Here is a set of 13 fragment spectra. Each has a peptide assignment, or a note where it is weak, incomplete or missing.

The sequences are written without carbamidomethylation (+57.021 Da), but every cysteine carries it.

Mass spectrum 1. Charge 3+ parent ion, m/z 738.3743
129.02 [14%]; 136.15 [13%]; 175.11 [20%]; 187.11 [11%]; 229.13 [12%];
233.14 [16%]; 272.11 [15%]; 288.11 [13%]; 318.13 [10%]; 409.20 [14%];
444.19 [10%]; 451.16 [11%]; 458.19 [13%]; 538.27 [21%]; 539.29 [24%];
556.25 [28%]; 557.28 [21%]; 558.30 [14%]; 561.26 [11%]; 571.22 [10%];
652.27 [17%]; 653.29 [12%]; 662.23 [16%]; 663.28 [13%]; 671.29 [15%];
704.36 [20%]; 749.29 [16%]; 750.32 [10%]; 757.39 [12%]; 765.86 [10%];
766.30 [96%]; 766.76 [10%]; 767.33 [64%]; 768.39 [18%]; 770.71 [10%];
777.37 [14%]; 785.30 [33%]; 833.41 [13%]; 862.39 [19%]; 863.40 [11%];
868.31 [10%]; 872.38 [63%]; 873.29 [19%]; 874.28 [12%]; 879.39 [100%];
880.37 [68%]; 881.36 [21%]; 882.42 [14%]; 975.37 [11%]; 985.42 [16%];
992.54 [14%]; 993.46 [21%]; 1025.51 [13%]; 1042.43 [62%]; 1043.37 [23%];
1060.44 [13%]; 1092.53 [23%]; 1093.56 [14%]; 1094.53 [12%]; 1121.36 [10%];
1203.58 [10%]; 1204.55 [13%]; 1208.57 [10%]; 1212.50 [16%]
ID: IDKTVFETADTIINNSFER, probability 99%
Intensity explained: 41%; Protein match: Asparagine--tRNA ligase (asnS, Q112U9); Neutral mass: 2212.101 Da
Fragment matches: y1 175.11; b2 229.13; y3 451.16; b4 458.19; y4 538.27; b5-H2O 539.29; b10 2+ 561.26; y5 652.27; b6 704.36; y6-NH3 749.29; y6-NH3 M+1 750.32; y6 766.30; b7 833.41; y7-NH3 862.39; y7-NH3 M+1 863.40; y7 879.39; y7 M+1 880.37; y8 992.54; y17 2+ 993.46; b11-H2O 1203.58; y10 1208.57

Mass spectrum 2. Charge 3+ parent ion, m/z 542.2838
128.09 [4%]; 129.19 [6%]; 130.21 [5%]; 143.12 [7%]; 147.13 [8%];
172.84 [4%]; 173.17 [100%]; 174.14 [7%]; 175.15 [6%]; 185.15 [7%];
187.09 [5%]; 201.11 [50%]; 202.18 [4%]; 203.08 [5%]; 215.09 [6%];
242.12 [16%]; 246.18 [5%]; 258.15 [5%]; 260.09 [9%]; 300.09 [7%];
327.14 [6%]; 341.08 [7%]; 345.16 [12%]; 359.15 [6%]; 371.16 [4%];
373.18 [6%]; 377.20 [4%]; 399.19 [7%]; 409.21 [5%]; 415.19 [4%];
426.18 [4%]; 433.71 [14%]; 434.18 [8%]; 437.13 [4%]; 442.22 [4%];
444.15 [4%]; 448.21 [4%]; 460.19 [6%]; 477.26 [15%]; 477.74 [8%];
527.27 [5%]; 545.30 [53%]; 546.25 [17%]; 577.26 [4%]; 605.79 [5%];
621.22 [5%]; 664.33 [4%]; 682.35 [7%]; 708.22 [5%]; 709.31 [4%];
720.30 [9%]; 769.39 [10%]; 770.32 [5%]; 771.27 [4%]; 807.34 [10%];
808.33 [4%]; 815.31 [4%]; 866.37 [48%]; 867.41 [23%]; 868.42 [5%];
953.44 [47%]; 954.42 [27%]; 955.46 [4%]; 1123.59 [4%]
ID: SLVDSGISPSHPAMVK, probability 99%
Intensity explained: 66%; Protein match: Squalene-hopene cyclase (Tery_0727, Q118B5); Neutral mass: 1623.830 Da
Fragment matches: y1 147.13; a2 173.17; b2 201.11; y2 246.18; b3 300.09; y3-H2O 359.15; y3 377.20; b4 415.19; y8 2+ 433.71; y4 448.21; y9 2+ 477.26; y5-H2O 527.27; y5 545.30; y5 M+1 546.25; y12 2+ 605.79; y6-H2O 664.33; y6 682.35; y7 769.39; y7 M+1 770.32; y8 866.37; y8 M+1 867.41; y9 953.44; y9 M+1 954.42; y11 1123.59

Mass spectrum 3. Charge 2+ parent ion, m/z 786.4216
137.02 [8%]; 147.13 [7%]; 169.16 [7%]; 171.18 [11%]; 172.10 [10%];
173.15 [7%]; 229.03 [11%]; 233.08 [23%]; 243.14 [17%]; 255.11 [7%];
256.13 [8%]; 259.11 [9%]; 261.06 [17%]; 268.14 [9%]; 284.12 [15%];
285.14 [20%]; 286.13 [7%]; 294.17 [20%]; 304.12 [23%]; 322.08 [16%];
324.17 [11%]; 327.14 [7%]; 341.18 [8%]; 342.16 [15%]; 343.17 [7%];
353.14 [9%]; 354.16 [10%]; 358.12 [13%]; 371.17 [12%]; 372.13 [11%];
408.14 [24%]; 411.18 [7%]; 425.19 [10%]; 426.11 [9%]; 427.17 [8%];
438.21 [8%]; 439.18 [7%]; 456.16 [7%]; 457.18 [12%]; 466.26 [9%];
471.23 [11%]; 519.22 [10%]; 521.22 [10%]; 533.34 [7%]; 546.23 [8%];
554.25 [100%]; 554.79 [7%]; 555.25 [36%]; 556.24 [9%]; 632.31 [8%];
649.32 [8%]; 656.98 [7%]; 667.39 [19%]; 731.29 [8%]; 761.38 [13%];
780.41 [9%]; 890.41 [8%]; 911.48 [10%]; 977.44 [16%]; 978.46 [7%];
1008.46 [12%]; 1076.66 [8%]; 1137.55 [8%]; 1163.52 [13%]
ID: SSFLEEVIIPYFK, probability 99%
Intensity explained: 29%; Protein match: Dynamin N-terminal domain-containing protein (Tery_1897, Q114C2); Neutral mass: 1570.829 Da
Fragment matches: y2 294.17; b3-H2O 304.12; b3 322.08; y3 457.18; b5-H2O 546.23; y4 554.25; y5-H2O 649.32; y5 667.39; y6 780.41; y8 1008.46; y9 1137.55

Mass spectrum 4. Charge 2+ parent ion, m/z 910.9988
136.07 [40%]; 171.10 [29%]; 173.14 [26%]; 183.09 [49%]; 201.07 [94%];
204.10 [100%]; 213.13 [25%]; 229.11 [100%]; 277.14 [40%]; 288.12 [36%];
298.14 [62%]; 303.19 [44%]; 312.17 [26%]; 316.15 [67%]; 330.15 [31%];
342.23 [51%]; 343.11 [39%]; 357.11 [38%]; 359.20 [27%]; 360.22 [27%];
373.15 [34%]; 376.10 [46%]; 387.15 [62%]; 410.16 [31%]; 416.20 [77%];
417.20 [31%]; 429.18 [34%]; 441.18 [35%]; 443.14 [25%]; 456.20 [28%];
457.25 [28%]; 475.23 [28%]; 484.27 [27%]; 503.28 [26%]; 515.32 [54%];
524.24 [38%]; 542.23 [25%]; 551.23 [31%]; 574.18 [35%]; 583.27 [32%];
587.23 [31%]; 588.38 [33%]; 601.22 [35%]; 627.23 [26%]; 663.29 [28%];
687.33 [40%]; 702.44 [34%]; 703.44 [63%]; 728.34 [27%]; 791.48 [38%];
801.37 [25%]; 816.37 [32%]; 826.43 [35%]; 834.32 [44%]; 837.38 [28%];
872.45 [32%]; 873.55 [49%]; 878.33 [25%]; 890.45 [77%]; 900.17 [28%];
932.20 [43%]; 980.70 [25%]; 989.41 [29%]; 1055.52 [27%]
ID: EVLYEDSLAVTVEILK, probability 90%
Intensity explained: 19%; Protein match: OpcA protein (Tery_0685, Q118F2); Neutral mass: 1819.983 Da
Fragment matches: imm. Y 136.07; a2 201.07; b2 229.11; b3 342.23; y3 373.15; y4-H2O or y9-H2O 2+ 484.27; y5 601.22; y6 702.44; y7 801.37; y8 872.45

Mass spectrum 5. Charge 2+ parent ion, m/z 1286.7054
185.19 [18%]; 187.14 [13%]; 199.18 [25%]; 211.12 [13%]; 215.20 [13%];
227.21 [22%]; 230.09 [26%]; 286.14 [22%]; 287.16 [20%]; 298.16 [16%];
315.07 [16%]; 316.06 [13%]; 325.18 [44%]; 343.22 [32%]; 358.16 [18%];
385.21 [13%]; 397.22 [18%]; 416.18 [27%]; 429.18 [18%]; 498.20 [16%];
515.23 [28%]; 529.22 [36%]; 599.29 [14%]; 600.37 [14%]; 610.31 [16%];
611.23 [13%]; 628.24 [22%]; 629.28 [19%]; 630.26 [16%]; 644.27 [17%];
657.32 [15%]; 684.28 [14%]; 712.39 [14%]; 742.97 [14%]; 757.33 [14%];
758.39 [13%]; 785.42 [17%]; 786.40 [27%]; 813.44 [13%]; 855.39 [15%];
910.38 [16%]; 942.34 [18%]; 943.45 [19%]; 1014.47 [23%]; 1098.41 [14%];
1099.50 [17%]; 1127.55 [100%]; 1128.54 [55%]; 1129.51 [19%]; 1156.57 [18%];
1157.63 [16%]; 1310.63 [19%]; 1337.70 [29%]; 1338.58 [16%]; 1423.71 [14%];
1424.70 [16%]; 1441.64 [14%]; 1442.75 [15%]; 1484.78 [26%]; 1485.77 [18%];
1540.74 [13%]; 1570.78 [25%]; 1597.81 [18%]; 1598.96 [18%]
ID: ITQWVETLRPIFLGEESSVLLAA, probability 90%
Intensity explained: 41%; Protein match: Flavodoxin (Tery_2559, Q111R5); Neutral mass: 2571.396 Da
Fragment matches: a2 187.14; b2 215.20; a3 315.07; b3-H2O 325.18; b3 343.22; b4 529.22; b5-H2O 610.31; b5 628.24; b12 2+ 742.97; b6 757.33; a8 943.45; a9 1099.50; b9 1127.55; b9 M+1 1128.54; b11 1337.70; b11 M+1 1338.58; b12 1484.78; b12 M+1 1485.77; b13 1597.81; b13 M+1 1598.96

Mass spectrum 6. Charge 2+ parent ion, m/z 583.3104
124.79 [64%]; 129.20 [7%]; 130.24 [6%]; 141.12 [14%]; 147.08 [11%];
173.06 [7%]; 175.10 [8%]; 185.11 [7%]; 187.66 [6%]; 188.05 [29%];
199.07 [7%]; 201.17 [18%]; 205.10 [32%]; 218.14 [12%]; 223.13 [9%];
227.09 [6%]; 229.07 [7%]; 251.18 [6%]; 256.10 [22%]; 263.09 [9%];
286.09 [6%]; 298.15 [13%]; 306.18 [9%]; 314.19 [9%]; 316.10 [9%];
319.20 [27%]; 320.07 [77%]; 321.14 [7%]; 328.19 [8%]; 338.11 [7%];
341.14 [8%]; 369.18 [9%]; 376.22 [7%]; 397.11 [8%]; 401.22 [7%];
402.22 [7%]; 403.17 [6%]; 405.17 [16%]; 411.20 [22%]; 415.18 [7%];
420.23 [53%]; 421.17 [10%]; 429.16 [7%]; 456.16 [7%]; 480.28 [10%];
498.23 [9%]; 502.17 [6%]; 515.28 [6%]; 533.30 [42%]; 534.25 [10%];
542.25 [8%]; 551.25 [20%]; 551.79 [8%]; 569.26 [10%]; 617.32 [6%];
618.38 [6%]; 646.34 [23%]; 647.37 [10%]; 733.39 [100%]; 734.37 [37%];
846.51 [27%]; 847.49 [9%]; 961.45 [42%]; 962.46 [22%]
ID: GM[+15.9949]DISIITTAK, probability 99%
Intensity explained: 59%; Protein match: Large ribosomal subunit protein uL5 (rplE, Q110B9); Neutral mass: 1164.606 Da
Fragment matches: y1 147.08; b2-NH3 188.05; y2-NH3 201.17; b2 205.10; y2 218.14; y3 319.20; b3 320.07; a4 405.17; b4-H2O 415.18; y4 420.23; y4 M+1 421.17; b5-H2O 502.17; y5-H2O 515.28; y5 533.30; y5 M+1 534.25; y6 646.34; y6 M+1 647.37; y7 733.39; y7 M+1 734.37; y8 846.51; y9 961.45; y9 M+1 962.46

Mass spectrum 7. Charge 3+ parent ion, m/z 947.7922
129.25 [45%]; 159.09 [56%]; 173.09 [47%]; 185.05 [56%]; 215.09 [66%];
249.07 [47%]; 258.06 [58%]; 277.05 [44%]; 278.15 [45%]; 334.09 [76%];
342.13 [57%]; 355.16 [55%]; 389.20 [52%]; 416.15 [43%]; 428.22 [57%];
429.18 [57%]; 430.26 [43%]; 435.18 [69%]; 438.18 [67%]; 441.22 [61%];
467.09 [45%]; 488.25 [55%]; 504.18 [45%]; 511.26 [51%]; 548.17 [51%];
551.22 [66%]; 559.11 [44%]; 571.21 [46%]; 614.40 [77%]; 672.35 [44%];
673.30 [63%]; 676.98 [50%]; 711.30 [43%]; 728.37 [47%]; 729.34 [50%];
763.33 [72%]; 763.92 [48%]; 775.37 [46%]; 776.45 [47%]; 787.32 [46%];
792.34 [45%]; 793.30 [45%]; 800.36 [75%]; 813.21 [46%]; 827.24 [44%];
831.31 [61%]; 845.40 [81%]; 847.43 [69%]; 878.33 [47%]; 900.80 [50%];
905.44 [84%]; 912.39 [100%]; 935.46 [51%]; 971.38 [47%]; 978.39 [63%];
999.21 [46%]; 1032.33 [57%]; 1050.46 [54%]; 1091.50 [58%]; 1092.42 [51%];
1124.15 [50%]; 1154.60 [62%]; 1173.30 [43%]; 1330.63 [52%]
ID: LATDYNITLNSLGFGDDWNQDVLEK, probability 60%; or something else, probability 40%
Neutral mass: 2840.355 Da
Fragment matches: imm. W 159.09; b2 185.05; y3 389.20; y4 488.25; y7 845.40; b18 2+ 999.21

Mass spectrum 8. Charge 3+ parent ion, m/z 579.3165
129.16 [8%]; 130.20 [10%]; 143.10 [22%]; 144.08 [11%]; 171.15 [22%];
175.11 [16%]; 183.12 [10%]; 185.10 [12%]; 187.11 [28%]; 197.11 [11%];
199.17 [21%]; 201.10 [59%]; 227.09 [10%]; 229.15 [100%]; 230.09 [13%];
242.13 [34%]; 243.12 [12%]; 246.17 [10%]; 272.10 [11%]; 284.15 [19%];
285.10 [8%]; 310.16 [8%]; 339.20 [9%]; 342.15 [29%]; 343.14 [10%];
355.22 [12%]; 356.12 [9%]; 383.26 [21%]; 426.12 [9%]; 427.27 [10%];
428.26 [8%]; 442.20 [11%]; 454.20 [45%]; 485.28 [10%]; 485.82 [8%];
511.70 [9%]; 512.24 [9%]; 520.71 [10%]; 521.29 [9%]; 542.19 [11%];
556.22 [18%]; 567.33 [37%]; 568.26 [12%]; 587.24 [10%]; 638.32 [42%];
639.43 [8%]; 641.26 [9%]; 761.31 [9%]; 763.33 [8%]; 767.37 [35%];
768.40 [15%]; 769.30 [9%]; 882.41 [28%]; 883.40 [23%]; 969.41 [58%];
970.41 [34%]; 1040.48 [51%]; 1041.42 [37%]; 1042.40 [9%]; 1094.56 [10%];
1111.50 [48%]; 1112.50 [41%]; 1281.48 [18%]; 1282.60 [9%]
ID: VELIGLAASDEAIAHAR, probability 99%
Intensity explained: 67%; Protein match: Probable cytosol aminopeptidase (pepA, Q11A96); Neutral mass: 1734.928 Da
Fragment matches: y1 175.11; a2 201.10; b2 229.15; y2 246.17; y5 2+ 284.15; b3 342.15; y3 383.26; a4 427.27; y8 2+ 442.20; y4 454.20; y9 2+ or b10 2+ 485.28; y10-H2O 2+ 511.70; b5 512.24; y10 2+ 520.71; y11 2+ 556.22; y5 567.33; y5 M+1 568.26; y6 638.32; y6 M+1 639.43; y13 2+ 641.26; y7 767.37; y7 M+1 768.40; y8 882.41; y9 969.41; y9 M+1 970.41; y10 1040.48; y10 M+1 1041.42; y11 1111.50; y11 M+1 1112.50; y13 1281.48

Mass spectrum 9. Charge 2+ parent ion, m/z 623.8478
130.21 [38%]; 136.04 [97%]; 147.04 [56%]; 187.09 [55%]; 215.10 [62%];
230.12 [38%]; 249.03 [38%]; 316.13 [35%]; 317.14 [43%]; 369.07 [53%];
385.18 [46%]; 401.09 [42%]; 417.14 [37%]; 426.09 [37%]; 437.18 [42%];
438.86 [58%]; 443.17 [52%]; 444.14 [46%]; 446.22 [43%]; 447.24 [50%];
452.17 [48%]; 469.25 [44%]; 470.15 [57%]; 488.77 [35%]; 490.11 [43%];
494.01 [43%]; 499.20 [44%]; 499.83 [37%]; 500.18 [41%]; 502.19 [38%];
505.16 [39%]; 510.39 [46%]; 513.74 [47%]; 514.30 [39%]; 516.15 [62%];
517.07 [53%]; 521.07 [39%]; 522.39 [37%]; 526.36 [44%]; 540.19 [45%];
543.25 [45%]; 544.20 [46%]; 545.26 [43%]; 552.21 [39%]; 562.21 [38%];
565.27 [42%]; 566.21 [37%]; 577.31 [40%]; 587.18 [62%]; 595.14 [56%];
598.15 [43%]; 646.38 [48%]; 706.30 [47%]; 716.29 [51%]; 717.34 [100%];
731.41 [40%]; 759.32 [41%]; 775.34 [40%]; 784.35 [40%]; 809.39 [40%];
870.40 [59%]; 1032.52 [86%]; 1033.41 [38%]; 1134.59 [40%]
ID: ITSDLASLEVAK, probability 98%
Intensity explained: 19%; Protein match: Uncharacterized protein (Tery_1979, Q113U4); Neutral mass: 1245.681 Da
Fragment matches: y1 147.04; a2 187.09; b2 215.10; y3 317.14; b4 417.14; y4 446.22; y6 646.38; y7 717.34; y10 1032.52; y10 M+1 1033.41

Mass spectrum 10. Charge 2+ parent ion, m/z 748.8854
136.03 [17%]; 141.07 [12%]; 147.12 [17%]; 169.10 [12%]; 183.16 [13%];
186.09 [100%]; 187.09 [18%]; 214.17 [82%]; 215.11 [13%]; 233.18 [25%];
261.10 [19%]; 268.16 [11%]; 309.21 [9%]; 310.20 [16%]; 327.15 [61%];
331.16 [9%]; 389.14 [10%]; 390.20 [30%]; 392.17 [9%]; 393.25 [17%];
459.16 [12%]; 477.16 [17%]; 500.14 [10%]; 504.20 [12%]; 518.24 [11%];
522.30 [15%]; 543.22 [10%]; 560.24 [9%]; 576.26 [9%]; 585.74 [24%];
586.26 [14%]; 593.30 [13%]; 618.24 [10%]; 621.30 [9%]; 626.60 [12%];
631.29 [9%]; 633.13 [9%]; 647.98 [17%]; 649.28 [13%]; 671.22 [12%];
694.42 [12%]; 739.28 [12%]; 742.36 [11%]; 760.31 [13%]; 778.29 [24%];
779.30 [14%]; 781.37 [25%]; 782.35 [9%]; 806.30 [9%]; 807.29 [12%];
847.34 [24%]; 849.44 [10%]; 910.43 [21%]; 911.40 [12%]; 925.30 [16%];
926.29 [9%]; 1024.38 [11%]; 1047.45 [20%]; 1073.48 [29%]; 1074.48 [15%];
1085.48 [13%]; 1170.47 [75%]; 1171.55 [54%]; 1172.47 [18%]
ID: NVLPYESTAEFVK, probability 99%
Intensity explained: 52%; Protein match: AB hydrolase-1 domain-containing protein (Tery_1561, Q115I3); Neutral mass: 1495.756 Da
Fragment matches: imm. Y 136.03; y1 147.12; a2 186.09; b2 214.17; b3-H2O 309.21; b3-NH3 310.20; b3 327.15; y3 393.25; y4 522.30; y5-NH3 576.26; y10 2+ 585.74; y5 593.30; y6 694.42; y7 781.37; y7 M+1 782.35; y8 910.43; y8 M+1 911.40; y9 1073.48; y9 M+1 1074.48; y10 1170.47; y10 M+1 1171.55

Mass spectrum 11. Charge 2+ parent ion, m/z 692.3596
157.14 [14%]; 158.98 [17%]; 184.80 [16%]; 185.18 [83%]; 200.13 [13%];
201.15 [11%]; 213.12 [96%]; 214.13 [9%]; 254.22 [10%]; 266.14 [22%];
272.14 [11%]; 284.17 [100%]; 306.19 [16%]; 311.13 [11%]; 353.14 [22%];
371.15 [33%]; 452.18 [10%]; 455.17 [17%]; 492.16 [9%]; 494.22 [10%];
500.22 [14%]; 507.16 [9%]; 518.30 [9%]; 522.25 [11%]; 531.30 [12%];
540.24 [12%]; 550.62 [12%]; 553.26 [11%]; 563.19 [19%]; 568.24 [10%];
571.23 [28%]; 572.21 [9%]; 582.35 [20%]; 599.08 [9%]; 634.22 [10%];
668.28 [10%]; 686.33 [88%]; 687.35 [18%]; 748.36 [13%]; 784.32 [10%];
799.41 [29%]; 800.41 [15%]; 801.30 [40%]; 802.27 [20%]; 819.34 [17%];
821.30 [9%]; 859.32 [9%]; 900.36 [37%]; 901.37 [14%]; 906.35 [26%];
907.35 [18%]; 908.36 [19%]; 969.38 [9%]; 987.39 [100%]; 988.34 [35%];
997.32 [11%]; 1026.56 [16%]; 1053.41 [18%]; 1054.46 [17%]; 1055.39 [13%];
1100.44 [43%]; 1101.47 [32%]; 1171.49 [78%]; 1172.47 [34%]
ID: VIALSVDDAESHK, probability 99%
Intensity explained: 65%; Protein match: 1-Cys peroxiredoxin (Tery_5038, Q10UX6); Neutral mass: 1382.705 Da
Fragment matches: a2 185.18; b2 213.12; b3-H2O or y2-H2O 266.14; y2 or b3 284.17; y3-H2O 353.14; y3 371.15; y9 2+ 494.22; y4 500.22; y5-H2O 553.26; y5 571.23; y5 M+1 572.21; y6-H2O 668.28; y6 686.33; y6 M+1 687.35; y7 801.30; y7 M+1 802.27; y8 900.36; y8 M+1 901.37; y9-H2O 969.38; y9 987.39; y9 M+1 988.34; y10 1100.44; y10 M+1 1101.47; y11 1171.49; y11 M+1 1172.47

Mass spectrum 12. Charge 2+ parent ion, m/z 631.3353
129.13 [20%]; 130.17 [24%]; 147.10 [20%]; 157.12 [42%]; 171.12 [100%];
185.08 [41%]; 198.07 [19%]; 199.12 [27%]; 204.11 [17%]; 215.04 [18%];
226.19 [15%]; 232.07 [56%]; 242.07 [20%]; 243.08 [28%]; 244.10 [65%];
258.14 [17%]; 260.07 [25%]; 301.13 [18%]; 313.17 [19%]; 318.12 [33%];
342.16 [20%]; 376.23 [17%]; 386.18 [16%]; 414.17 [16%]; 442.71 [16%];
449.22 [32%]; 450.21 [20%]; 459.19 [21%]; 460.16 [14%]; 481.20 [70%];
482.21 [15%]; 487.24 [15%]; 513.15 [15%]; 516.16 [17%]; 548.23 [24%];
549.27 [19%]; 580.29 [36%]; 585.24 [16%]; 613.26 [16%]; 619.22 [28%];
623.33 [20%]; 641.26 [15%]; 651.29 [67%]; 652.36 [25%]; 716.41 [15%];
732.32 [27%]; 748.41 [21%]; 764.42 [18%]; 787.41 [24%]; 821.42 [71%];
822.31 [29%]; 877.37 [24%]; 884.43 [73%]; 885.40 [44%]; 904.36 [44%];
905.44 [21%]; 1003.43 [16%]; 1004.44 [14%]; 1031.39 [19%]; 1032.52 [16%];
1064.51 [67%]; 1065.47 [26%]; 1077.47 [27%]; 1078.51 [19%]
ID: ALAEESIVSSQK, probability 90%
Intensity explained: 16%; Protein match: ABC transporter related (Tery_0299, Q119P6); Neutral mass: 1260.656 Da
Fragment matches: y1-H2O 129.13; y1 147.10; a2 157.12; b2 185.08; y2-NH3 258.14; y4 449.22; y5 548.23; y7 748.41; y8 877.37; y10 1077.47; y10 M+1 1078.51

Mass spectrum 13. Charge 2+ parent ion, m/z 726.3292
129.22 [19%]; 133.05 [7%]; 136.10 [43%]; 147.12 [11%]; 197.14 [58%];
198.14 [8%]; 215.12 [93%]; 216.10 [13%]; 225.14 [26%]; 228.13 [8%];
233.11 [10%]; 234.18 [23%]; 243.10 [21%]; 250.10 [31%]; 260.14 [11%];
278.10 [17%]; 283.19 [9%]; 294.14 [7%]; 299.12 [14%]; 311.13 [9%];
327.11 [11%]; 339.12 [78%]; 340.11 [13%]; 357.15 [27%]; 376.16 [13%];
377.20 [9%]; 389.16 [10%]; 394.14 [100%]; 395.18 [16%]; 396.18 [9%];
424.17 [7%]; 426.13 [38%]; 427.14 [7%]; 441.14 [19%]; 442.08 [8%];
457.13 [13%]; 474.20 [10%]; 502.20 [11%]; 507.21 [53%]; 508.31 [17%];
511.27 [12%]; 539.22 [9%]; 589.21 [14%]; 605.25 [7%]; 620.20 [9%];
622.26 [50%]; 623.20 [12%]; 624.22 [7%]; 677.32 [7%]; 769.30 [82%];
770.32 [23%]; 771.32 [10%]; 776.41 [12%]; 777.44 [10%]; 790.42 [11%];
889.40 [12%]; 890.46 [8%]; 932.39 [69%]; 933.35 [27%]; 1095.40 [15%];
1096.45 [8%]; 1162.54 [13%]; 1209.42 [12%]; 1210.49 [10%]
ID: EINYYFDICSK, probability 99%
Intensity explained: 62%; Neutral mass: 1450.644 Da
Fragment matches: imm. Y 136.10; y1 147.12; a2 215.12; b2-H2O 225.14; y2 234.18; b2 243.10; b3-H2O 339.12; b3 357.15; y3-H2O or y6-H2O 2+ 376.16; y3 394.14; y3 M+1 395.18; b4-H2O 502.20; y4 507.21; y4 M+1 508.31; y5 622.26; y5 M+1 623.20; y6 769.30; y6 M+1 770.32; y7 932.39; y7 M+1 933.35; y8 1095.40; y8 M+1 1096.45; y9 1209.42; y9 M+1 1210.49

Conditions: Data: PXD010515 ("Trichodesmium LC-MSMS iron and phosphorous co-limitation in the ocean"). Sample source (organism): Trichodesmium erythraeum IMS101. Trichodesmium erythraeum IMS101 was grown under replete, iron-limited, phosphorus-limited and Fe/P co-limited conditions. Cell lines had been selected under 380 or 750 ppm CO2 for about 7 years. The study compares label-free proteomes across nutrient and CO2 treatments with three biological replicates each. Conditions of this sample: strain: IMS101. Proteolytic enzyme: trypsin. Run on Orbitrap Fusion. Fragment masses are of low resolution, good to about 0.5 m/z.